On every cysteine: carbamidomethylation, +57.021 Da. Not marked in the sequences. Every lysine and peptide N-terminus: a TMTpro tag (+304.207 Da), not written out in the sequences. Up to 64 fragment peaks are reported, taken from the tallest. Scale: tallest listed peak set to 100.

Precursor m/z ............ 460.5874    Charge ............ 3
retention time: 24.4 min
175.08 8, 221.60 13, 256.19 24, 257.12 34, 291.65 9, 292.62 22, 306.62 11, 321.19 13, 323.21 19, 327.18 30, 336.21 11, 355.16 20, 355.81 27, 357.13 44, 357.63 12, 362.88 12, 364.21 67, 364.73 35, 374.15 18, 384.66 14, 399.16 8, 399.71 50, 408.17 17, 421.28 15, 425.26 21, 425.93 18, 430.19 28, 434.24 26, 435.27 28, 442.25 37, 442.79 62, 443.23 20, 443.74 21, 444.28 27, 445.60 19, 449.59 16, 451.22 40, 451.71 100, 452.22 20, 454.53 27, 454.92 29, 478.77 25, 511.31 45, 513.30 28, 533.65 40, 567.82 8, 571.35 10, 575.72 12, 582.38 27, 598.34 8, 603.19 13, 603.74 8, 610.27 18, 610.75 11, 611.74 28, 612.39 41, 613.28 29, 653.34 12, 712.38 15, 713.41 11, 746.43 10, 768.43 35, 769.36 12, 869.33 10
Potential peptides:
1. HAVDAAHQAR | 0.99
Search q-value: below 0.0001; Organism: Streptomyces formicae; Measured neutral mass: 1378.740 Da
Identified fragments: 175.08 -> y(1); 374.15 -> y(3); 511.31 -> y(4); 582.38 -> y(5); 291.65 -> y(5)++; 653.34 -> y(6); 327.18 -> y(6)++; 768.43 -> y(7); 384.66 -> y(7)++; 434.24 -> y(8)++; 442.25 -> b(1); 513.30 -> b(2); 612.39 -> b(3); 364.21 -> b(4)++; 399.71 -> b(5)++; 435.27 -> b(6)++; 567.82 -> b(8)++; 257.12 -> y(7)+++ or b(2)++; 454.92 -> precursor-H2O+++; 769.36 -> y(7) isotope

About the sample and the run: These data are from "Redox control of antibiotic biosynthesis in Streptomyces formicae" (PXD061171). organism=Streptomyces formicae. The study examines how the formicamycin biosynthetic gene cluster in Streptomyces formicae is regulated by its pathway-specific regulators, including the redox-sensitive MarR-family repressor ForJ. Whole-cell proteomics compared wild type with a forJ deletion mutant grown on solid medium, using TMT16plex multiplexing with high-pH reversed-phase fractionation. Conditions of this sample: material: whole-cell biomass; medium: SFM agar; time: 5 days growth. The protein sample was treated with trypsin for digestion. Instrument used: Orbitrap Eclipse. Fragmentation used: CID. Expect fragment mass errors of up to 0.5 m/z.